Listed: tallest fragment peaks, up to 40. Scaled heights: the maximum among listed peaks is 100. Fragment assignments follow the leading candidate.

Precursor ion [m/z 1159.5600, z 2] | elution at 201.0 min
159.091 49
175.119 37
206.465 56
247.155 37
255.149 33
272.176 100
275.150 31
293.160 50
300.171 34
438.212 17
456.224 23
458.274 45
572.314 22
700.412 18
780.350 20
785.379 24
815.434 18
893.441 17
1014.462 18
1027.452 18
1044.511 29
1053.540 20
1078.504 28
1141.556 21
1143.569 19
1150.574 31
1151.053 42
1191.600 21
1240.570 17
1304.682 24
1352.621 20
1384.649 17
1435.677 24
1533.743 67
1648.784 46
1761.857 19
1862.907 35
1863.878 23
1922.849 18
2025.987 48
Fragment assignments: 175.119 is y1 +R | 780.350 is y6 | 893.441 is y7 +L | 1078.504 is y9 +NA | 1191.600 is y10 +I | 1304.682 is y11 +I | 1533.743 is y14 +GGD | 1648.784 is y15 +D | 1761.857 is y16 +L | 1862.907 is y17 +T | 2025.987 is y18 +Y | 293.160 is b2 +[Acetyl]-HL | 456.224 is b3 +Y | 785.379 is b6 +TLD | 1014.462 is b9 +GGD | 275.150 is b2-H2O | 438.212 is b3-H2O | 1150.574 is precursor-H2O 2+ | 1151.053 is precursor-NH3 2+
Shortlist:
1. [Acetyl]-HLYTLDGGDIINALC[Carbamidomethyl]FSPNR - 98%
Modifications: acetylation on the N-terminus and carbamidomethylation on C15 | Elemental formula: C102H156N28O32S | Matched intensity: 48% | Cleavages seen: 11 of 19 | Protein's organism: Homo sapiens | Order taken from the database: H1-L2, G7-D9, N12-A13, C15-N19

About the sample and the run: The origin of the sample is Homo sapiens. Conditions of this sample: strain: OVISE; material: cultured cells; genotype: ARID1A mutant with tet-inducible wild-type ARID1A; treatment: doxycycline (ARID1A induction); dose: 1 µg/ml; time: 96 h; medium: RPMI 1640 with 10% fetal calf serum. Digestion protease: trypsin. Precursors were fragmented using HCD.